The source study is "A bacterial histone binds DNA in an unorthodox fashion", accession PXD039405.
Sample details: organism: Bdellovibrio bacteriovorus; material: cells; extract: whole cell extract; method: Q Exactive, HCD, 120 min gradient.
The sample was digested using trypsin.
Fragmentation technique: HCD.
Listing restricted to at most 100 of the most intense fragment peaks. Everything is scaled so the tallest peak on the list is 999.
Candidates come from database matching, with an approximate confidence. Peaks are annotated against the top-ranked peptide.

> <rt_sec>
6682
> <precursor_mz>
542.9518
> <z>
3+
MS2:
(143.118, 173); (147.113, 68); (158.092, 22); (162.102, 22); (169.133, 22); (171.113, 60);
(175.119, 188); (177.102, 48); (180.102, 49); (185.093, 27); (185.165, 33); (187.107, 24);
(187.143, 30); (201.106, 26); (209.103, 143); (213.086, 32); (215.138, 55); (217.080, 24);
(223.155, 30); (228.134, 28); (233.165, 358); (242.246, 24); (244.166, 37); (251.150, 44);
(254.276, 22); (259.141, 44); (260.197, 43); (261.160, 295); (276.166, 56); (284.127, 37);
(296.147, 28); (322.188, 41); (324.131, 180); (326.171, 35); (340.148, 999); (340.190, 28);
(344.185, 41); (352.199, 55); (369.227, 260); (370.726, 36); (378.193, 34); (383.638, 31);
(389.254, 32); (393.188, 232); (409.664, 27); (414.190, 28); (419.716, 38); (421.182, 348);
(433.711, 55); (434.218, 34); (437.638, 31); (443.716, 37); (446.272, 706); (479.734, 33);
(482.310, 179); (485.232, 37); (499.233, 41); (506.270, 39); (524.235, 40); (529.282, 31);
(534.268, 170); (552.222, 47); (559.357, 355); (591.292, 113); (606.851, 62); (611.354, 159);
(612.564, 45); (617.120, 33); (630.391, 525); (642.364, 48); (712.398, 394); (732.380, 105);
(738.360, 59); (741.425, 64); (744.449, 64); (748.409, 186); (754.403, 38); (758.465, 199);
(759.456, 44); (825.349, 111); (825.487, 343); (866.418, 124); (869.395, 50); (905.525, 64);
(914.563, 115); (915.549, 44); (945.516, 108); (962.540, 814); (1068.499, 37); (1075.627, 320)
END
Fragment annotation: {"y1": 175.119, "y2": 276.166, "y3": 389.254, "y4": 446.272, "y5": 559.357, "y6": 630.391, "y7": 758.465, "y8": 905.525, "y9": 962.540, "y10": 1075.627, "y11^2+": 606.851, "y12^2+": 642.364, "y14^2+": 748.409, "b5": 552.222, "b8": 869.395, "b9^2+": 499.233, "b10": 1068.499, "b11^2+": 591.292, "y1-NH3": 158.092, "y2-NH3": 259.141, "y7-NH3": 741.425, "y7-H2O^2+": 370.726, "y9-NH3": 945.516, "a2": 201.106, "int. AHI": 322.188, "int. DAH": 324.131, "int. PDAH": 421.182, "int. PDAHI": 534.268}
Top candidate: MPDAHIGFQALGLTR
Estimated confidence: 99%
Mods: none; Mass error: -0.8 ppm; Matched intensity: 46%; Taxon: Bdellovibrio bacteriovorus; Neutral mass: 1625.834 Da
Looks chimeric with: LFLTEIPPR [z=2] - b2 261.160, y3 369.227, y4 482.310, y5 611.354, y6 712.398, y7 825.487